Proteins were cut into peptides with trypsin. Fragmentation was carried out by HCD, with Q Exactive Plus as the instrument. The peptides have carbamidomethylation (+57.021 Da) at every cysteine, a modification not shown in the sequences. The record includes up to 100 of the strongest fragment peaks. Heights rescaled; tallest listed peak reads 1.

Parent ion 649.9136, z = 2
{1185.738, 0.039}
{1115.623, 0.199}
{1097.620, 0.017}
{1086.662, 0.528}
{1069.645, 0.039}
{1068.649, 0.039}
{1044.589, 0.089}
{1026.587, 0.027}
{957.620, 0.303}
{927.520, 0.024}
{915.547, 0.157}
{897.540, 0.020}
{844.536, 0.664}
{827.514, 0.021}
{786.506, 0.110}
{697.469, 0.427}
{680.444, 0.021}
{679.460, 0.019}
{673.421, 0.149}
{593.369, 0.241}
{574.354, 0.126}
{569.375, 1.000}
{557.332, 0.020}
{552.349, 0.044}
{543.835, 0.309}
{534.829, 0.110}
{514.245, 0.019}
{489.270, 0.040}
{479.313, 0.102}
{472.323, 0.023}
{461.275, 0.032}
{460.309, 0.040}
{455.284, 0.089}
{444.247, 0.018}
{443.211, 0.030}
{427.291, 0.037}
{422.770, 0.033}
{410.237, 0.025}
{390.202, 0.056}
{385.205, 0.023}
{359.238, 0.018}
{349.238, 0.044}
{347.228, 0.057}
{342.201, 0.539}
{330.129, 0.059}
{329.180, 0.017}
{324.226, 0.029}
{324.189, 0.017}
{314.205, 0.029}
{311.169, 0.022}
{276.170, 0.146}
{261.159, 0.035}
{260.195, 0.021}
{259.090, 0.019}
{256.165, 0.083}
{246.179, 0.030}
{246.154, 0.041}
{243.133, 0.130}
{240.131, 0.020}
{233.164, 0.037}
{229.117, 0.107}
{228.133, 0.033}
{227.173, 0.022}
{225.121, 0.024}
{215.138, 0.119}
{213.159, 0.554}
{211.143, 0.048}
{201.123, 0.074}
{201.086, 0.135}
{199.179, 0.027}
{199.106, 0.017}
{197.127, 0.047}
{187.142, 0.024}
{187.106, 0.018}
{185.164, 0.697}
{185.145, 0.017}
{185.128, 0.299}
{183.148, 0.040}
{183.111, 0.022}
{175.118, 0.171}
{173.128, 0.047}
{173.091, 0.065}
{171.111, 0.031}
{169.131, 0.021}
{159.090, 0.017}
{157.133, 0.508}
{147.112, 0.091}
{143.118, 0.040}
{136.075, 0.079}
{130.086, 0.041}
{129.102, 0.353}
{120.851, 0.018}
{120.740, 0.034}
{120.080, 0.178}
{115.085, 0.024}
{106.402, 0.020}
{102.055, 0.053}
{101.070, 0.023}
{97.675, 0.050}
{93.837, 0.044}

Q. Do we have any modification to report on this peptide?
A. No, there is none to report.

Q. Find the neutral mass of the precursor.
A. It comes to 1297.813 Da, via (m/z − 1.00728) × 2.

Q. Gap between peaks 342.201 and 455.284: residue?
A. The gap amounts to 113.083; the matching residue is leucine or isoleucine (L/I) at residue mass 113.084.

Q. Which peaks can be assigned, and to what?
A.
175.118 → y1 +R
246.154 → y2 +A
359.238 → y3 +I
472.323 → y4 +L
569.375 → y5 +P
697.469 → y6 +K
349.238 → y6 2+
844.536 → y7 +F
422.770 → y7 2+
957.620 → y8 +L
479.313 → y8 2+
1086.662 → y9 +E
543.835 → y9 2+
1185.738 → y10 +V
593.369 → y10 2+
213.159 → b2 +IV
342.201 → b3 +E
455.284 → b4 +L
552.349 → y5-NH3
680.444 → y6-NH3
1068.649 → y9-H2O
1069.645 → y9-NH3
534.829 → y9-H2O 2+
324.189 → b3-H2O
185.164 → a2
314.205 → a3
427.291 → a4
157.133 → int IA-CO
183.148 → int PL-CO
185.128 → int IA
199.179 → int LI-CO
201.123 → int VE-CO
211.143 → int PL
215.138 → int EL-CO
225.121 → int EL-H2O
227.173 → int LI
229.117 → int VE
233.164 → int LF-CO
243.133 → int EL
261.159 → int LF
276.170 → int FK
324.226 → int PLI
390.202 → int ELF
489.270 → int VELF
102.055 → immonium E
120.080 → immonium F

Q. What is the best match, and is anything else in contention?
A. IVELFKPLIAR
Estimated confidence: 0.99

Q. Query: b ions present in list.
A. b2, b3 and b4.

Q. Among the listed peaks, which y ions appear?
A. y1, y2, y3, y4, y5, y6, y7, y8, y9 and y10.

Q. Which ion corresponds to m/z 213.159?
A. What appears at m/z 213.159 is b2, namely the first 2 residues (IV), charge 1+.

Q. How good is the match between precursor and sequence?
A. Expected m/z 649.9134; deviation +0.3 ppm.